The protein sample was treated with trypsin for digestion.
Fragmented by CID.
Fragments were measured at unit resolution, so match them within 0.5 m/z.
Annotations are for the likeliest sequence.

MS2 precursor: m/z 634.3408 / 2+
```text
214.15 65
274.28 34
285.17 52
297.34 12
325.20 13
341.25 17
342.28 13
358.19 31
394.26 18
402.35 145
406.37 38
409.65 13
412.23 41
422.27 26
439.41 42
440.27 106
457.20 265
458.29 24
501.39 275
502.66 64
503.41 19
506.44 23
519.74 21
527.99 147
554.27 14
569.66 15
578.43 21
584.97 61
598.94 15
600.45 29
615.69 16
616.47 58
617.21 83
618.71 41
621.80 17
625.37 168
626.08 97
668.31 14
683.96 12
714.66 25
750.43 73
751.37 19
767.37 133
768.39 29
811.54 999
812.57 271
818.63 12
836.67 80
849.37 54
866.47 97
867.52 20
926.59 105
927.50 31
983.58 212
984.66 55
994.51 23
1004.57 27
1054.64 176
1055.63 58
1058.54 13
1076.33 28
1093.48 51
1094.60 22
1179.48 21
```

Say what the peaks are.
- 274.28: y2+
- 402.35: y3+
- 501.39: y4+
- 600.45: y5+
- 811.54: y7+
- 406.37: y7++
- 926.59: y8+
- 983.58: y9+
- 1054.64: y10+
- 527.99: y10++
- 584.97: y11++
- 214.15: b2+
- 285.17: b3+
- 457.20: b5+
- 554.27: b6+
- 668.31: b7+
- 767.37: b8+
- 866.47: b9+
- 994.51: b10+
- 1093.48: b11+
- 325.20: b4-NH3+
- 440.27: b5-NH3+
- 750.43: b8-NH3+
- 849.37: b9-NH3+
- 625.37: p-H2O++
- 458.29: b5+ 13C
- 751.37: b8-NH3+ 13C
- 768.39: b8+ 13C
- 812.57: y7+ 13C
- 867.52: b9+ 13C
- 927.50: y8+ 13C
- 984.66: y9+ 13C
- 1055.63: y10+ 13C
- 1094.60: b11+ 13C

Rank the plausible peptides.
VNAGDPNVVQVR (0.99)

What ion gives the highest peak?
mz=811.54; ion=y7+; description=the last 7 residues (PNVVQVR), charge 1+